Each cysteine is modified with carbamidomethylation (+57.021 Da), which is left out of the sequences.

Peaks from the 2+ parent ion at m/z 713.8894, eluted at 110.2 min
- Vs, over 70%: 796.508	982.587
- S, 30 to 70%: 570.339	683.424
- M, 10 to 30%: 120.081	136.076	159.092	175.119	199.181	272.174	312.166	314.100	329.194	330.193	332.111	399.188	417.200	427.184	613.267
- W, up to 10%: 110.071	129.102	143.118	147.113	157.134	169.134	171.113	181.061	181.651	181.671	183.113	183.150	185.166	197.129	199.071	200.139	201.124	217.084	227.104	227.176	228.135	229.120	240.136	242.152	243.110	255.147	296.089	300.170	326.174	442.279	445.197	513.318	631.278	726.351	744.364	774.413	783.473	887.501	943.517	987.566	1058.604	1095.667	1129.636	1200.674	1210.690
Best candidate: ESDIWLLGAIGPR
Reliability: firm
Other possibilities: none found
Modified residues: none | Chemical formula: C65H103N17O19 | Calculated mass: 1425.7616 Da | Intensity explained: 74% | Cleavages seen: 11 of 12 | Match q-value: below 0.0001
Annotation: internal-LG-CO at 143.118 | imm W at 159.092 | internal-LG at 171.113 | y1 at 175.119 | b2-H2O at 199.071 | internal-LL-CO at 199.181 | internal-DI-CO at 201.124 | b2 at 217.084 | internal-LL at 227.176 | internal-DI at 229.120 | internal-LGA at 242.152 | y2-NH3 at 255.147 | y2 at 272.174 | internal-IW at 300.170 | y3-NH3 at 312.166 | b3-H2O at 314.100 | y3 at 329.194 | b3 at 332.111 | a4 at 417.200 | b4-H2O at 427.184 | y4 at 442.279 | b4 at 445.197 | y5 at 513.318 | y6 at 570.339 | b5-H2O at 613.267 | b5 at 631.278 | y7 at 683.424 | b6-H2O at 726.351 | b6 at 744.364 | y8 at 796.508 | y9 at 982.587 | y10 at 1095.667 | y11 at 1210.690

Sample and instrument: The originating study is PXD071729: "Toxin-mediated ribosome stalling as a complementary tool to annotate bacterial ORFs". The sample under study is from Mycobacterium tuberculosis H37Rv. Cultures induced with anhydrotetracycline 36 h, labelled with azidohomoalanine 12 h; newly synthesized proteins captured on alkyne click-chemistry resin, on-column trypsin digestion; label-free LC-MS/MS on Orbitrap Eclipse. Proteins were subjected to digestion with trypsin. Note that the instrument was Orbitrap Eclipse.